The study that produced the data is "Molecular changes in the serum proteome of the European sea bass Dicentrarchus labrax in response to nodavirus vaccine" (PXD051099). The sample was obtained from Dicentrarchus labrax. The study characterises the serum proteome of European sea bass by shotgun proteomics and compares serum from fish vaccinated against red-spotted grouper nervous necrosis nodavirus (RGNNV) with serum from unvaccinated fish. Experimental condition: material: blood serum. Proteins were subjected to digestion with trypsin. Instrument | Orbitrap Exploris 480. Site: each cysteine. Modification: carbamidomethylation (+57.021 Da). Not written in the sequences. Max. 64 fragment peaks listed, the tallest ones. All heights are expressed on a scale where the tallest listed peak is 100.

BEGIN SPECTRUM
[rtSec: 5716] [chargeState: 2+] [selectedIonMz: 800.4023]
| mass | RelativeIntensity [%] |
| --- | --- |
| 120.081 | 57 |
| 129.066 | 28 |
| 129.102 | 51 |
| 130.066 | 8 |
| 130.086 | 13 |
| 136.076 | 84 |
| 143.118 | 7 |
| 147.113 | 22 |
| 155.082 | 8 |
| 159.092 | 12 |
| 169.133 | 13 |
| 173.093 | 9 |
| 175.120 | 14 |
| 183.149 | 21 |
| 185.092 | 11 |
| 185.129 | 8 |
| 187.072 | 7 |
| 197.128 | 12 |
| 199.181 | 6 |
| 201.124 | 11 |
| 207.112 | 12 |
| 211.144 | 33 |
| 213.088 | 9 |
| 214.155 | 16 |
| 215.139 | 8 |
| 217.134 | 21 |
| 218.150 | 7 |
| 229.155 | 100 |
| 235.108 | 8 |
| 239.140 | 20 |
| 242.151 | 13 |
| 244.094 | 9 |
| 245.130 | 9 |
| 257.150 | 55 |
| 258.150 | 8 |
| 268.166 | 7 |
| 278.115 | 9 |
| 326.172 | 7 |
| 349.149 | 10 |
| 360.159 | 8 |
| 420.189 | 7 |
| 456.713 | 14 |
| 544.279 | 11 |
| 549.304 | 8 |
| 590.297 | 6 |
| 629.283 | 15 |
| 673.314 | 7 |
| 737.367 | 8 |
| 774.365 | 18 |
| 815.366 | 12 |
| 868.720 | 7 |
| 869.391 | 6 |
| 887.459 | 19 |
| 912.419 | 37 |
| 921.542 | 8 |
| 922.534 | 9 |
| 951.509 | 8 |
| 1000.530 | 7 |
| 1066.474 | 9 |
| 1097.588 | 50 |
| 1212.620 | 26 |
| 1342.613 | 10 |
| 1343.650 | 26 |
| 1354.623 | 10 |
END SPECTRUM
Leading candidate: (+42.01)-TLMDPIITEYYAK [likely, 80%]
Peak identities:
147.113 → y1+
218.150 → y2+
544.279 → y4+
673.314 → y5+
774.365 → y6+
887.459 → y7+
1000.530 → y8+
1097.588 → y9+
549.304 → y9++
1212.620 → y10+
1343.650 → y11+
257.150 → b2+
129.102 → y1-H2O+
130.086 → y1-NH3+
201.124 → y2-NH3+
239.140 → b2-H2O+
229.155 → a2+
183.149 → int. PI-CO
185.092 → int. DP-CO
197.128 → int. IT-H2O
207.112 → int. YA-CO
211.144 → int. PI
213.088 → int. DP
215.139 → int. IT
235.108 → int. YA
245.130 → int. LM
326.172 → int. DPI
360.159 → int. LMD
136.076 → Y immonium